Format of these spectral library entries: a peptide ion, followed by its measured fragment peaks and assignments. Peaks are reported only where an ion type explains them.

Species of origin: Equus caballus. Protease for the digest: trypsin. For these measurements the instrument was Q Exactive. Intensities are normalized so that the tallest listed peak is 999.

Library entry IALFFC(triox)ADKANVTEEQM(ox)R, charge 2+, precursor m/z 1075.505
120.080:153 (F immonium)
175.118:186 (y1)
185.128:299 (b2)
298.211:339 (b3)
322.152:138 (y2)
417.284:165 (a4)
445.279:222 (b4)
450.210:262 (y3)
579.253:344 (y4)
592.346:271 (b5)
708.295:267 (y5)
745.344:183 (y6-CH4SO)
809.343:999 (y6)
814.378:213 (b7)
908.410:254 (y7)
958.460:110 (y8-CH4SO)
983.434:132 (y16²⁺)
1022.455:326 (y8)
1029.491:146 (y9-CH4SO)
1093.492:519 (y9)
1221.581:169 (y10)
1336.613:237 (y11)
1341.645:166 (b12)
1407.650:153 (y12)
1558.640:124 (y13)
1559.633:130 (y13 iso1)
Confidence in the match: 90%

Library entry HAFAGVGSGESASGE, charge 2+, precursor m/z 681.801
102.055:257 (E immonium)
110.071:280 (H immonium)
130.050:291 (y1-H2O)
141.066:70 (internal SA-H2O)
145.061:215 (internal GS)
148.060:999 (y1)
159.076:203 (internal SA)
181.108:110 (a2)
187.071:363 (y2-H2O)
189.087:464 (internal ES-CO)
199.071:81 (internal ES-H2O)
205.082:906 (y2)
209.103:415 (b2)
217.081:755 (internal ES)
228.097:99 (internal SAS-H2O)
246.108:121 (internal SAS)
274.103:215 (y3-H2O)
292.113:548 (y3)
331.125:71 (internal GSGE)
338.161:180 (b3-H2O)
345.140:100 (y4-H2O)
355.174:88 (b8-H2O²⁺)
356.171:202 (b3)
363.150:71 (y4)
383.685:159 (b9-H2O²⁺)
427.208:208 (b4)
432.172:92 (y5-H2O)
448.207:108 (b10-H2O²⁺)
450.182:97 (y5)
457.210:71 (b10²⁺)
484.229:195 (b5)
491.721:140 (b11-H2O²⁺)
500.728:82 (b11²⁺)
555.303:195 (a6)
583.298:599 (b6)
640.320:227 (b7)
727.352:238 (b8)
784.372:198 (b9)
913.416:352 (b10)
982.438:209 (b11-H2O)
1000.447:163 (b11)
1043.487:77 (a12)
1053.475:166 (b12-H2O)
1071.483:209 (b12)
1158.516:116 (b13)
Confidence in the match: 99%

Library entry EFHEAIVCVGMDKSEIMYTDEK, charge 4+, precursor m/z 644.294
104.052:271 (M immonium)
129.102:186 (y1-H2O)
136.075:206 (Y immonium)
175.089:300 (internal VC-CO)
203.084:240 (internal VC)
244.128:168 (internal DK)
258.145:231 (y2-H2O)
260.105:86 (internal CVG)
276.155:396 (y2)
380.143:111 (internal YTD)
391.181:149 (y3)
393.671:171 (y6²⁺)
456.205:158 (b8-H2O²⁺)
465.212:170 (b8²⁺)
492.230:429 (y4)
596.246:146 (b5-H2O)
614.256:547 (b5)
622.298:148 (y10²⁺)
655.293:932 (y5)
679.808:183 (y11²⁺)
709.328:222 (b6-H2O)
727.340:999 (b6)
745.329:160 (y12²⁺)
745.833:233 (y12²⁺ iso1)
786.334:462 (y6)
823.375:680 (y14²⁺)
826.411:377 (b7)
838.373:274 (b15²⁺)
874.880:781 (y15²⁺)
899.413:127 (y7)
929.419:331 (b8)
1028.466:127 (y8)
1115.493:199 (y9)
Confidence in the match: 99%

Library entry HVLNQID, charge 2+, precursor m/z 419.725
101.071:349 (Q immonium)
110.071:539 (H immonium)
116.034:25 (y1-H2O)
134.045:165 (y1)
209.139:591 (a2)
228.134:28 (internal LN)
232.634:253 (b4²⁺)
237.134:999 (b2)
247.128:56 (y2)
296.663:25 (b5²⁺)
332.207:296 (b3-H2O)
350.218:411 (b3)
356.191:68 (internal LNQ)
436.266:69 (a4)
464.261:497 (b4)
564.324:81 (a5)
574.304:21 (b5-H2O)
575.293:228 (b5-NH3)
592.320:671 (b5)
Confidence in the match: 95%